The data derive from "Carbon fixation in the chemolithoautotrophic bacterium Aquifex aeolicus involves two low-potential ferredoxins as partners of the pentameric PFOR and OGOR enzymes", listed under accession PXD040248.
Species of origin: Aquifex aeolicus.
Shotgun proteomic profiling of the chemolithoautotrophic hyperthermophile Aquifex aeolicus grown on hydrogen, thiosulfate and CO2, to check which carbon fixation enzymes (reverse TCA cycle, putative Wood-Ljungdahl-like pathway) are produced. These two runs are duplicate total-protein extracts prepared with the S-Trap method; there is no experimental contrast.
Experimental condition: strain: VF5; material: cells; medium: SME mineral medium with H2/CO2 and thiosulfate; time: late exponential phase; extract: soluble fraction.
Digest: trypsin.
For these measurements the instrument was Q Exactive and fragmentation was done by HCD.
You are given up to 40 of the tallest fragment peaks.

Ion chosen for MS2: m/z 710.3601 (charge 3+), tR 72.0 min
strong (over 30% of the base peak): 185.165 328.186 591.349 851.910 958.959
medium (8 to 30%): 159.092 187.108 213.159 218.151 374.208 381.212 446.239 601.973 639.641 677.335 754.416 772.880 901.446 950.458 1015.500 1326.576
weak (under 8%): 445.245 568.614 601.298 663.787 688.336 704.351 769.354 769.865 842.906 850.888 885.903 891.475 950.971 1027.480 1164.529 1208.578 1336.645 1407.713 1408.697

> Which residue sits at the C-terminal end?
That is lysine (K).

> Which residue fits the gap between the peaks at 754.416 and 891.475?
The observed gap, 137.059, agrees with the residue mass of histidine (H), 137.059.

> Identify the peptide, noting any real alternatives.
VIDVGTHAQESTHYPIYAK 0.99

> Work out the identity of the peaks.
ion	m/z
a2	185.165
b2	213.159
y2	218.151
b3	328.186
YPI internal	374.208
y3	381.212
PIYA internal	445.245
y7++	446.239
y5	591.349
y16+++	601.298
y17+++	639.641
y18+++	677.335
b13++	688.336
y12++	704.351
y6	754.416
b14++	769.865
y13++	772.880
y15-H2O++	842.906
y15++	851.910
y7	891.475
y16++	901.446
y17-NH3++	950.458
y17++	958.959
y18++	1015.500
y10	1208.578
y11	1336.645